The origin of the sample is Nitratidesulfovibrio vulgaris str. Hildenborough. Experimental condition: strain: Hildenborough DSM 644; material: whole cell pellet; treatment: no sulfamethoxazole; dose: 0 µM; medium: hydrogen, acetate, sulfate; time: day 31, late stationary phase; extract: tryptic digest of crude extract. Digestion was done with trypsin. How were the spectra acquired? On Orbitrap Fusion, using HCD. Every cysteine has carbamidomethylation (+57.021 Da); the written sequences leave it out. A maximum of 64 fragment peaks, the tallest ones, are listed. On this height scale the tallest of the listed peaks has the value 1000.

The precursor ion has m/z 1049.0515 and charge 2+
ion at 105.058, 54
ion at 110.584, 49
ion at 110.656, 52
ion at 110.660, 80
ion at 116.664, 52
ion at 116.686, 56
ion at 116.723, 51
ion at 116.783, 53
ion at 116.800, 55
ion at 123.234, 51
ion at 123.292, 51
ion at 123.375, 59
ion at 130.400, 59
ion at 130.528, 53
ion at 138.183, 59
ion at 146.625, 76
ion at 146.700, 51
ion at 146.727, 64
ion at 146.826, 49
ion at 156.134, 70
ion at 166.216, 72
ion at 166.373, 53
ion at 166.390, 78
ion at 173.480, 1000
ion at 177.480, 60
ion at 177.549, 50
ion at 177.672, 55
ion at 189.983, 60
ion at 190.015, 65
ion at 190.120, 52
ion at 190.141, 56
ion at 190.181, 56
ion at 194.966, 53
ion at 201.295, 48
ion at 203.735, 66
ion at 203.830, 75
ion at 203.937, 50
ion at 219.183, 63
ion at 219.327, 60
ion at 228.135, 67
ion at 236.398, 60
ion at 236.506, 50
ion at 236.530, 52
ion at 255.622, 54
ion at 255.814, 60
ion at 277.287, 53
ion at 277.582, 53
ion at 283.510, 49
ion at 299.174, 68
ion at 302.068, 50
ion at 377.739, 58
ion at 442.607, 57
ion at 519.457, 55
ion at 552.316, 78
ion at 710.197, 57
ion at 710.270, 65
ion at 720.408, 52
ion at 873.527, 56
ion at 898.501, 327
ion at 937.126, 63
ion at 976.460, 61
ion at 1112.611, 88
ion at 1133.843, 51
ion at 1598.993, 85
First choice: QVAATVQTWDVPAALDGNIK [60%]
Neutral mass: 2096.088 Da
Explained peaks:
mz,ion
898.501,y9
1112.611,y11
228.135,b2
299.174,b3
552.316,b6-H2O